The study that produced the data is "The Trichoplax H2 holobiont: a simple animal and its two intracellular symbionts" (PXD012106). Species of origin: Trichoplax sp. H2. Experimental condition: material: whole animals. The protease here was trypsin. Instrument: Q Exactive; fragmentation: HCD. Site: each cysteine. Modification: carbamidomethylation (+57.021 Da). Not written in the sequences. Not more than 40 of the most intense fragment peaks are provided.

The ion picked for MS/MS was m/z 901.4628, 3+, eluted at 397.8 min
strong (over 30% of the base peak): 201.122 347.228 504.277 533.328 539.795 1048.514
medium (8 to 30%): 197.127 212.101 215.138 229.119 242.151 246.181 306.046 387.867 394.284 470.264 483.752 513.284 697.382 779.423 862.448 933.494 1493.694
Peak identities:
* 201.122 = internal-LS
* 215.138 = y4-NH3²⁺
* 229.119 = internal-ID
* 242.151 = b2
* 246.181 = y2
* 347.228 = y3
* 470.264 = b4
* 533.328 = y5
* 697.382 = b6
* 779.423 = b7-NH3
* 862.448 = y8
* 933.494 = y9
* 1048.514 = y10
* 1493.694 = y14
Peptide matches:
  QLIDQVVQTALSETQDADDVSVTVK (confidence 0.90)
Modifications: none; Calculated monoisotopic mass: 2701.3658 Da; Share of listed intensity explained: 67%; Cleavages seen: 10 of 24; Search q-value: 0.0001; Protein: Clathrin heavy chain (TRIADDRAFT_51044, B3SAN9); Precursor neutral mass: 2701.367 Da; Residues the ladder does not order: Q1-L2, I3-D4, Q5-V6, V7-L11, S12-Q15, D18-V20, S21-V22, V24-K25